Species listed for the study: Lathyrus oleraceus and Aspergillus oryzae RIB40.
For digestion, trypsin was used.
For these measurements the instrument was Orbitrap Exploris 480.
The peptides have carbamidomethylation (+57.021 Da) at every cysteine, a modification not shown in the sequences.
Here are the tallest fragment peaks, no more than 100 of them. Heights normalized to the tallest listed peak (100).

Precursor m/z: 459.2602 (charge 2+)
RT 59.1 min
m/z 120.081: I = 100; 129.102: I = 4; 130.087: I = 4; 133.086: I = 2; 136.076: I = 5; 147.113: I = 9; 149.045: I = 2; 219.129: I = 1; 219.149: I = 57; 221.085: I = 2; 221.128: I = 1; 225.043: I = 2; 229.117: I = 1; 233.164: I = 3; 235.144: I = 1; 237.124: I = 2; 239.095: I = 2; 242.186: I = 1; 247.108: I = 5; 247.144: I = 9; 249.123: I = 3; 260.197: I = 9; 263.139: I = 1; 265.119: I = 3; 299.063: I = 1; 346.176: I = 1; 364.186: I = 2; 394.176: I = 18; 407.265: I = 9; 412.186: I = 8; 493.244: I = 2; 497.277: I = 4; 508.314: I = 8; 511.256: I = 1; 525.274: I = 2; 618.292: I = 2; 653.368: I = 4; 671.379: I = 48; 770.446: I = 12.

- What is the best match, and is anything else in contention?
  {"FVYTFIK": 0.99}

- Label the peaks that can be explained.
  F immonium: 120.081
y1-H2O: 129.102
y1-NH3: 130.087
Y immonium: 136.076
y1: 147.113
a2: 219.149
internal TF-CO: 221.128
internal VY-CO: 235.144
internal YT-CO: 237.124
y2-H2O: 242.186
internal YT-H2O: 247.108
b2: 247.144
internal TF: 249.123
y2: 260.197
internal VY: 263.139
internal YT: 265.119
internal VYT-H2O: 346.176
internal VYT: 364.186
internal YTF-H2O: 394.176
y3: 407.265
internal YTF: 412.186
b4-H2O: 493.244
y4: 508.314
b4: 511.256
internal YTFI: 525.274
y5-H2O: 653.368
y5: 671.379
y6: 770.446

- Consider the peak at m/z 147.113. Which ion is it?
  The ion observed at m/z 147.113 is y1. It represents the last residue (K), charge 1+.

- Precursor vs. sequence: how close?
  0.0 ppm, based on a calculated m/z of 459.2602.

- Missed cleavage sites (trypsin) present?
  Zero.

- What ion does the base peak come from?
  You are looking at F immonium at m/z 120.081, which corresponds to the immonium ion of phenylalanine.